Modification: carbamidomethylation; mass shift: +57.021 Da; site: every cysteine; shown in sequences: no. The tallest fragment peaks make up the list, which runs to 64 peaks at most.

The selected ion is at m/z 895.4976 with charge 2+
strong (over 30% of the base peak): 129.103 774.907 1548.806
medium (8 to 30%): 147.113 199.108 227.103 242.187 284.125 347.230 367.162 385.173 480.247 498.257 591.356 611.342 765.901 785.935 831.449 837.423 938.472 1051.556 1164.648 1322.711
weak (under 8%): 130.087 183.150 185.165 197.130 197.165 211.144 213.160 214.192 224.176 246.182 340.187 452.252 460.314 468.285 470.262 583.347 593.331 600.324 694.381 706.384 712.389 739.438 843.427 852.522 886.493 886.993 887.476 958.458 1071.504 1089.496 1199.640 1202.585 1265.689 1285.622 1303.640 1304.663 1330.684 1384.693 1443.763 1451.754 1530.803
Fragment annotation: 129.103: y1-H2O, 130.087: y1-NH3, 147.113: y1, 183.150: internal IP-CO, 199.108: internal PE-CO, 211.144: internal IP, 214.192: a2, 224.176: b2-H2O, 227.103: internal PE, 242.187: b2, 246.182: y2, 284.125: internal PEG, 340.187: internal IPE, 347.230: y3, 385.173: internal PEGT, 460.314: y4, 468.285: b4, 498.257: internal PEGTI, 591.356: y5, 600.324: b11(2+), 611.342: internal PEGTIL, 706.384: y6, 739.438: b7, 765.901: y14-H2O(2+), 774.907: y14(2+), 831.449: y15(2+), 837.423: y7, 852.522: b8, 886.493: precursor-H2O(2+), 886.993: precursor-H2O(2+) isotope, 938.472: y8, 1051.556: y9, 1164.648: y10, 1199.640: b11, 1265.689: y11, 1322.711: y12, 1330.684: b12, 1443.763: b13, 1451.754: y13, 1530.803: y14-H2O, 1548.806: y14
Proposed sequence: KIPEGTILTMDMLTVK
Posterior probability: 99%
PTMs: none
Elemental formula: C79H140N18O24S2
Error: +4.3 ppm
Intensity explained: 84%
Cleavages seen: 15 of 15
From protein: N-acetylneuraminate-9-phosphate synthase (NANS, Q9NR45)
Location: 300-315
Taxon: Homo sapiens
Observed mass: 1788.981 Da
Residues whose order the peaks leave open: none

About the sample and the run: Origin (species): Homo sapiens. Note that fragmentation was by HCD.